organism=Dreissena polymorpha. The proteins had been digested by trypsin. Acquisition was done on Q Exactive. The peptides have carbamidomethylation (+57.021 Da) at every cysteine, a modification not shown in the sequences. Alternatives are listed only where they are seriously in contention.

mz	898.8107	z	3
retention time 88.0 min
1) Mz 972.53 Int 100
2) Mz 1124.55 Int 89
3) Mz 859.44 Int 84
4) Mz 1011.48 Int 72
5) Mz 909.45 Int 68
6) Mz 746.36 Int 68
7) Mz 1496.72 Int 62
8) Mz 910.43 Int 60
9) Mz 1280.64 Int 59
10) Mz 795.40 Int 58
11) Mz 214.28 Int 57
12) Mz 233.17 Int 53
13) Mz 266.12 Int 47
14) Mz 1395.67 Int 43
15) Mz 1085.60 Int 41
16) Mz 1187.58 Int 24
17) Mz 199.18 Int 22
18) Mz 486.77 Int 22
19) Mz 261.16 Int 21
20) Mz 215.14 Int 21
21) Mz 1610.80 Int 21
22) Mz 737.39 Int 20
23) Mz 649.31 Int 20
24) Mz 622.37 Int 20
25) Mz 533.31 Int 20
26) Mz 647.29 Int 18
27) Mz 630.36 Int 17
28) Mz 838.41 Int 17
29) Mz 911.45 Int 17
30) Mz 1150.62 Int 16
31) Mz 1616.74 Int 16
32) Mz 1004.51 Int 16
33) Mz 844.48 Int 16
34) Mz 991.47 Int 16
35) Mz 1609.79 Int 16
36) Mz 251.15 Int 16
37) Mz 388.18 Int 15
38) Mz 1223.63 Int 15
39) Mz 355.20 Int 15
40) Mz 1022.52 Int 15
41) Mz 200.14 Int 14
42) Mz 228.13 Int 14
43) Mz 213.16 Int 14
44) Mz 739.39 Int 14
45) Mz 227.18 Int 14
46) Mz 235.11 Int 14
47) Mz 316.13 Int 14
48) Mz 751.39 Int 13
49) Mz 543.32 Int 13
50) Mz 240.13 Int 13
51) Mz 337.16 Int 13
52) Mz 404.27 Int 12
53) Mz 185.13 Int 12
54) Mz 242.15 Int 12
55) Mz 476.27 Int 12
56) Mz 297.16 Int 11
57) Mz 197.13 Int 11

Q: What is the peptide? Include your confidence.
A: GAHAYFVLLLLTDGVLTDFDETRK (high)

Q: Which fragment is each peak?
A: [(972.53, "b9"), (1124.55, "y9"), (859.44, "b8"), (1011.48, "y8"), (746.36, "b7"), (1496.72, "y13"), (910.43, "y7"), (1280.64, "y11"), (795.40, "y6"), (266.12, "b3"), (1395.67, "y12"), (1085.60, "b10"), (1187.58, "b22-H2O^2"), (199.18, "LL-CO internal"), (486.77, "b9^2"), (215.14, "LT internal"), (1610.80, "y14 iso1"), (533.31, "y4"), (647.29, "b6"), (1609.79, "y14"), (1223.63, "y10"), (213.16, "VL internal"), (227.18, "LL internal"), (235.11, "AY internal"), (543.32, "b10^2"), (337.16, "b4"), (404.27, "y3"), (197.13, "LT-H2O internal")]

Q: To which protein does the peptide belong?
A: VWFA domain-containing protein (DPMN_171106, A0A9D4E0M5), residues 131 to 154.

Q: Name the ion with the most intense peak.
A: m/z 972.53 = b9; the first 9 residues (GAHAYFVLL), charge 1+.

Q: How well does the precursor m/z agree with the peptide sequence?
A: The error is +1.4 ppm relative to the theoretical m/z of 898.8094.